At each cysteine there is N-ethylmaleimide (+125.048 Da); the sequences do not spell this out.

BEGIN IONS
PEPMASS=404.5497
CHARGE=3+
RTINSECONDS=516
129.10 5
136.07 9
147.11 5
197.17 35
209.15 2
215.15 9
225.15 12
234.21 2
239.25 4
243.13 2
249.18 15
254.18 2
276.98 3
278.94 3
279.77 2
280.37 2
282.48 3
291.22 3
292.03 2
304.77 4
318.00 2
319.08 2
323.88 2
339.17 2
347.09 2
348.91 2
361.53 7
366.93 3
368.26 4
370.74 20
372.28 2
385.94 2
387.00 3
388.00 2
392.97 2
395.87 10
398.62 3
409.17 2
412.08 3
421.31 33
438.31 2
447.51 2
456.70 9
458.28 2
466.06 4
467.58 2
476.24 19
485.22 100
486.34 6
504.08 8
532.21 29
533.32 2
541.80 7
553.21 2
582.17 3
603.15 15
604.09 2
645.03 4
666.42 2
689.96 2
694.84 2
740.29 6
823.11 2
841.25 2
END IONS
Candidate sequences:
* ELGATHVVNGSK (99%)
Modifications: none; Chemical formula: C51H86N16O18; Theoretical neutral mass: 1210.6306 Da; Share of listed intensity explained: 54%; Neutral mass: 1210.627 Da
Ions assigned:
* 147.11 = y1
* 215.15 = a2
* 225.15 = b2-H2O
* 370.74 = y7++
* 387.00 = y4-H2O
* 421.31 = y8++
* 456.70 = y9++
* 476.24 = y10-H2O++
* 485.22 = y10++
* 504.08 = y5
* 541.80 = y11++
* 603.15 = y6
* 604.09 = y6 isotope
* 740.29 = y7
* 841.25 = y8

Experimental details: Proteolysis was carried out with trypsin. Acquisition details: instrument Orbitrap Fusion Lumos, fragmentation HCD. The fragment scans are low resolution (about ±0.5 m/z).